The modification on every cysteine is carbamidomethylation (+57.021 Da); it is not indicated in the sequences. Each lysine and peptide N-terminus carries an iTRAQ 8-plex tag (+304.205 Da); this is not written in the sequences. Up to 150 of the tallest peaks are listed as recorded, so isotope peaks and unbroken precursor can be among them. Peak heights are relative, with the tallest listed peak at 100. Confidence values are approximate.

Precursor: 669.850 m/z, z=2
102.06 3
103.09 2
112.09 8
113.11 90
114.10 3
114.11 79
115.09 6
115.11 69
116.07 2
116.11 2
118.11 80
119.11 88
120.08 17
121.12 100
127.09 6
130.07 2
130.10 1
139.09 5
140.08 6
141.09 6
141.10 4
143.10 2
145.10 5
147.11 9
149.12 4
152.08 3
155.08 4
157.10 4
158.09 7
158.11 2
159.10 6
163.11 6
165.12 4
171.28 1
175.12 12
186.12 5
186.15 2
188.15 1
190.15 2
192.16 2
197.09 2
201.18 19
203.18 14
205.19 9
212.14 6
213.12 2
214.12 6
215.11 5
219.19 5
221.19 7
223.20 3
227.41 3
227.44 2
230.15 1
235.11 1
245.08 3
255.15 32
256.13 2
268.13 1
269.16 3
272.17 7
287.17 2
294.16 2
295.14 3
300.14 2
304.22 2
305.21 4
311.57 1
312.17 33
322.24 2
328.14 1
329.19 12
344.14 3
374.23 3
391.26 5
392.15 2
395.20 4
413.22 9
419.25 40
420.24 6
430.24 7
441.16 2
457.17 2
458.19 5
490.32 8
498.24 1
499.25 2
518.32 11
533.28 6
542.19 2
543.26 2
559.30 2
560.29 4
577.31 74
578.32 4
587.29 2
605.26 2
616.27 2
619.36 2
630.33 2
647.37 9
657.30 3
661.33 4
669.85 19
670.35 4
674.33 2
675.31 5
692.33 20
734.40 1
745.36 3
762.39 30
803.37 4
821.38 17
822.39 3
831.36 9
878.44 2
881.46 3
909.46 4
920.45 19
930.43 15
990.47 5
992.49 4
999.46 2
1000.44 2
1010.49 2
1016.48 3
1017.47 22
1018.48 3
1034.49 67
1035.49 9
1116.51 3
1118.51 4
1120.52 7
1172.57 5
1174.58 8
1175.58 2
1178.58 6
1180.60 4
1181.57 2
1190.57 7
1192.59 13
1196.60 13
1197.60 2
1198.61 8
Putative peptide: NVEDFTGPR
Match confidence: 0.99
Molecular formula: C51[13C]7H91N16[15N]O19
Explained intensity: 67%
Bonds covered: 8 of 8
Order not fixed by the main ion series: none
Fragment annotation:
m/z 102.06: imm(E)
m/z 112.09: imm(R-NH3)
m/z 113.11: reporter ion
m/z 114.10: reporter ion
m/z 114.11: reporter ion
m/z 115.11: reporter ion
m/z 116.11: reporter ion
m/z 118.11: reporter ion
m/z 119.11: reporter ion
m/z 121.12: reporter ion
m/z 127.09: GP-CO internal
m/z 155.08: GP internal
m/z 158.09: y1-NH3
m/z 175.12: y1
m/z 245.08: ED internal
m/z 255.15: y2-NH3
m/z 256.13: TGP internal
m/z 272.17: y2
m/z 312.17: y3-NH3
m/z 329.19: y3
m/z 344.14: VED internal
m/z 391.26: a1
m/z 413.22: y4-NH3
m/z 419.25: b1
m/z 430.24: y4
m/z 490.32: a2
m/z 518.32: b2
m/z 559.30: y5-H2O
m/z 560.29: y5-NH3
m/z 577.31: y5
m/z 578.32: y5+i
m/z 619.36: a3
m/z 630.33: b3-NH3
m/z 647.37: b3
m/z 661.33: parent-NH3^2
m/z 669.85: parent^2
m/z 670.35: parent^2+i
m/z 674.33: y6-H2O
m/z 675.31: y6-NH3
m/z 692.33: y6
m/z 734.40: a4
m/z 745.36: b4-NH3
m/z 762.39: b4
m/z 803.37: y7-H2O
m/z 821.38: y7
m/z 822.39: y7+i
m/z 909.46: b5
m/z 920.45: y8
m/z 992.49: b6-H2O
m/z 1010.49: b6

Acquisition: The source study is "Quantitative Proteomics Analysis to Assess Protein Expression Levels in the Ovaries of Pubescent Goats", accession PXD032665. Sample species: Capra hircus. Proteins were cut into peptides with trypsin. Mass spectrometer: Q Exactive HF.